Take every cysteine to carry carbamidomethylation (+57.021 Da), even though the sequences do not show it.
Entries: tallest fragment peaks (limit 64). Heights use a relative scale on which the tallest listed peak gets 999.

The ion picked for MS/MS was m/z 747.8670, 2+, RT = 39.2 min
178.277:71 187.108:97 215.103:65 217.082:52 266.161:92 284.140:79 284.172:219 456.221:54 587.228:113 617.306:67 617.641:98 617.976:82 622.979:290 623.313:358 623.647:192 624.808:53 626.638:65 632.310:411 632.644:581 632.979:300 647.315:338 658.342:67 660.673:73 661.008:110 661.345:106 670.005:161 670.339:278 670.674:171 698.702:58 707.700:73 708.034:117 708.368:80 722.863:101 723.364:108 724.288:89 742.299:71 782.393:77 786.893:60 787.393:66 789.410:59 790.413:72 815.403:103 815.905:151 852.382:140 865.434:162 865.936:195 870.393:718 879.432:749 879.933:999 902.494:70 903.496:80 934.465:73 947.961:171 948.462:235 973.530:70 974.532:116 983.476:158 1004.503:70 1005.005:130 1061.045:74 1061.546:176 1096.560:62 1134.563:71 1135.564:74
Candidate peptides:
1. DVFCAIQVDSVNK - probable, 90%
Molecular formula: C64H103N17O22S
Calculated monoisotopic mass: 1493.7184 Da
Mass error: +0.7 ppm
Explained intensity: 9%
Bond coverage: 5 of 12
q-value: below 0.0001
Order taken from the database: D1-V2, F3-C4, V8-K13
Labelled peaks: 632.310: y(11)-NH3²⁺, 661.345: y(6), 187.108: a(2), 903.496: y(8) 13C, 902.494: y(8), 973.530: y(9), 215.103: b(2), 789.410: y(7)

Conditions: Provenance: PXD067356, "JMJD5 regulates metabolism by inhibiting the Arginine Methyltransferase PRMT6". Species in the dataset: Homo sapiens and Mus musculus. The sample: genotype: JMJD5 wild type. The digest was prepared with trypsin. MS/MS on Orbitrap Fusion Lumos, fragmentation by HCD.